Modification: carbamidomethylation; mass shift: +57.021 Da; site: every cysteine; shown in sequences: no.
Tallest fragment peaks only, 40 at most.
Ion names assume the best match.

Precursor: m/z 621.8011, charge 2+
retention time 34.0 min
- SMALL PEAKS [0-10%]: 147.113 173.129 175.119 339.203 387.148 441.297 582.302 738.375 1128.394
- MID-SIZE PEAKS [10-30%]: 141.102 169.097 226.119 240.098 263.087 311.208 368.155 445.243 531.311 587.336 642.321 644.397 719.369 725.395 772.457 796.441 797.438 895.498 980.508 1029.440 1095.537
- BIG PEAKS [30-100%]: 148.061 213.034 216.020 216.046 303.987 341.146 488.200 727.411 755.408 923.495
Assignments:
y(1) +E: 148.061
y(2) +D: 263.087
y(5) +PAG: 488.200
b(5): 642.321
b(6) +L: 755.408
b(8) +PA: 923.495
b(9) +G: 980.508
b(10) +D: 1095.537
b(6)-NH3: 738.375
a(6): 727.411
a(8): 895.498
internal PAG: 226.119
internal LPAG: 339.203
internal PAGD: 341.146
Best candidate: RIEENLPAGDE (0.99)
Mods: none | Mass error: -0.9 ppm | Matched intensity: 51% | Backbone bonds with an ion: 5 of 10 | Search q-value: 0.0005 | Taxon: Danio rerio | Residues whose order the peaks leave open: R1-N5, P7-A8

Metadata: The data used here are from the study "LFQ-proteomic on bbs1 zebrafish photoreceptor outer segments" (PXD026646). Species of origin: Danio rerio. Conditions of this sample: material: photoreceptor outer segments (retina); genotype: bbs1 knockout; time: adult, 5 months; extract: sucrose gradient enriched outer segments. Protease for the digest: trypsin. Instrument = Q Exactive HF; fragmentation = HCD.